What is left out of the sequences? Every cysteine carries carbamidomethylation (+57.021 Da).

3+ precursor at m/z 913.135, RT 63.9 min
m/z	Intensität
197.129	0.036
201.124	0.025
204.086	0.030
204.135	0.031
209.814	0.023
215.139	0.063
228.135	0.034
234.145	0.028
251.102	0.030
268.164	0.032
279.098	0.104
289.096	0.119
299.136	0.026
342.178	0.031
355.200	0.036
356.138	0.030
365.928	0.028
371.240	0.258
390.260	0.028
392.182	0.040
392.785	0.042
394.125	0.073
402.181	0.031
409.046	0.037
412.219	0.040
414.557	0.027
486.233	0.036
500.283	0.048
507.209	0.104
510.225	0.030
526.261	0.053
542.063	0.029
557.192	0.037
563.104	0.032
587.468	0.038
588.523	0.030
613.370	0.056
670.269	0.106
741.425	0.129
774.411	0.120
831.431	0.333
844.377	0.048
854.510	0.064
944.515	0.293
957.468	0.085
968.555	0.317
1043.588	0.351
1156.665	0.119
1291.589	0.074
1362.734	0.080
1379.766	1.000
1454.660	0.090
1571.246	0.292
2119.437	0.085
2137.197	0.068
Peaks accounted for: 371.240 = y3 +PVR, 500.283 = y4 +E, 613.370 = y5 +L, 741.425 = y6 +Q, 854.510 = y7 +I, 968.555 = y8 +N, 1379.766 = y12, 215.139 = b2 +LT, 844.377 = b8, 957.468 = b9 +I, 1362.734 = y12-17, 197.129 = b2-18, 228.135 = internal-NI, 289.096 = internal-CQ, 299.136 = internal-PSN, 342.178 = internal-NNI, 402.181 = internal-ICQ, 412.219 = internal-LPSN, 526.261 = internal-PSNLN
Sequences that fit:
* LTSDAQNNICQLPSNLNIQLEPVR, 90%
Elemental formula: C115H193N35O40S | Explained intensity: 46% | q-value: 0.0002 | From protein: Large ribosomal subunit protein mL50 (A0A3Q0KBG4) | Species: Schistosoma mansoni | Observed mass: 2736.383 Da | Order taken from the database: L1-T2, S3-N8, C10-L12, P13-L16, P22-R24

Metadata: Species sampled: Schistosoma mansoni. Sample conditions: material: esophageal fragment; time: adult, 45 days after mouse infection. Proteins were proteolysed with trypsin.